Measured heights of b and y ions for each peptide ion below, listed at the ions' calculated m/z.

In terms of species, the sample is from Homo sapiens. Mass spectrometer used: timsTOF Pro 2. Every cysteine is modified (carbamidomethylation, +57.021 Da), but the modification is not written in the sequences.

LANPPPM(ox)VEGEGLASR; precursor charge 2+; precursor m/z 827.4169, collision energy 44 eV
299.1714;97 [b3]
333.1881;72 [y3]
396.2242;100 [b4]
493.2769;67 [b5]
503.2936;79 [y5]
632.3362;82 [y6]
689.3577;54 [y7]
818.4003;83 [y8]
836.4335;53 [b8]
917.4687;21 [y9]
1022.4976;51 [b10]
1161.5569;72 [y11]
1258.6096;67 [y12]
1355.6624;99 [y13]

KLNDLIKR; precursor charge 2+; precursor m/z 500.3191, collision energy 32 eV
242.1863;20 [b2]
356.2292;18 [b3]
416.2980;32 [y3]
471.2562;19 [b4]
529.3820;45 [y4]
584.3402;12 [b5]
644.4090;37 [y5]
697.4243;13 [b6]
758.4519;100 [y6]
825.5193;17 [b7]
871.5359;37 [y7]

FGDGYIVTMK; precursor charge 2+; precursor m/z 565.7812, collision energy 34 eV
278.1533;100 [y2]
379.2010;7 [y3]
478.2694;38 [y4]
591.3535;48 [y5]
754.4167;34 [y6]
811.4382;31 [y7]
926.4652;26 [y8]
983.4866;68 [y9]
984.4495;51 [b9]

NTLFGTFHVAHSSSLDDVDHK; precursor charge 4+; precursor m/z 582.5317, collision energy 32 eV
216.0979;49 [b2]
329.1819;24 [b3]
399.1987;27 [y3]
498.2671;30 [y4]
509.2613;42 [b9++]
551.7542;58 [y10++]
613.2940;46 [y5]
613.3093;63 [b11++]
620.2836;32 [y11++]
705.3364;28 [y13++]
728.3210;51 [y6]
773.8658;34 [y14++]
841.4050;31 [y7]
847.4001;44 [y15++]
915.4263;64 [b17++]
926.4346;100 [y17++]
928.4371;48 [y8]
999.9689;42 [y18++]
1015.4691;12 [y9]
1017.5153;5 [b9]
1102.5011;35 [y10]
1239.5601;5 [y11]
1310.5972;29 [y12]

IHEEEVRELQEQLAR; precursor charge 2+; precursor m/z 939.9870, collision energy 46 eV
487.2987;25 [y4]
638.2780;55 [b5]
737.3464;100 [b6]
744.3999;82 [y6]
857.4839;48 [y7]
1135.5742;43 [b9]
1241.6960;31 [y10]